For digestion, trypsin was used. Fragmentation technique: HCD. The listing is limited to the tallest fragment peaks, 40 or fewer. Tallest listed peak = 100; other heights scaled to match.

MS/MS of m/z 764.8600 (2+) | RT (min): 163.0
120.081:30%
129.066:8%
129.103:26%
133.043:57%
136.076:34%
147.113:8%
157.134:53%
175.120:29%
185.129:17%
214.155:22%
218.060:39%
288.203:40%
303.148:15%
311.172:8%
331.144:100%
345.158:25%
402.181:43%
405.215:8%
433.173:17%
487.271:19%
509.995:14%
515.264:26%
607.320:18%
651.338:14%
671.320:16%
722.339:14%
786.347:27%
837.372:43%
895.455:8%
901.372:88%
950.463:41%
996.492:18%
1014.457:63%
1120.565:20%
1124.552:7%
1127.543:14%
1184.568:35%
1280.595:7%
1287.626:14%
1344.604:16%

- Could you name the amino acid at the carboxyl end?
  That is arginine (R).

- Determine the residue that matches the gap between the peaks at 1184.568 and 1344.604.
  Gap 160.036: cysteine (C) with carbamidomethylation, residue mass 160.031.

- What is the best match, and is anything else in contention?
  1) AIC[Carbamidomethyl]GLIDDYSM[Oxidation]VR (0.99)

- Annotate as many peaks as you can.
  133.043: imm(C(cam)), 136.076: imm(Y), 157.134: a2, 175.120: y1, 185.129: b2, 218.060: int C[Carbamidomethyl]G, 331.144: int IC[Carbamidomethyl]G, 345.158: b3, 402.181: b4, 487.271: a5, 515.264: b5, 607.320: y5-CH4SO, 671.320: y5, 786.347: y6, 837.372: y7-CH4SO, 901.372: y7, 950.463: y8-CH4SO, 1014.457: y8, 1120.565: y10-CH4SO, 1127.543: y9, 1184.568: y10, 1280.595: y11-CH4SO, 1344.604: y11

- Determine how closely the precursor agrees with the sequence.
  Calculated m/z: 764.8604; error: -0.5 ppm.

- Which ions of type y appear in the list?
  y1, y5, y6, y7, y8, y9, y10 and y11.

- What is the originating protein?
  GPN-loop GTPase 3 (GPN3, Q9UHW5), residues 217 to 229.

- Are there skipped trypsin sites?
  None.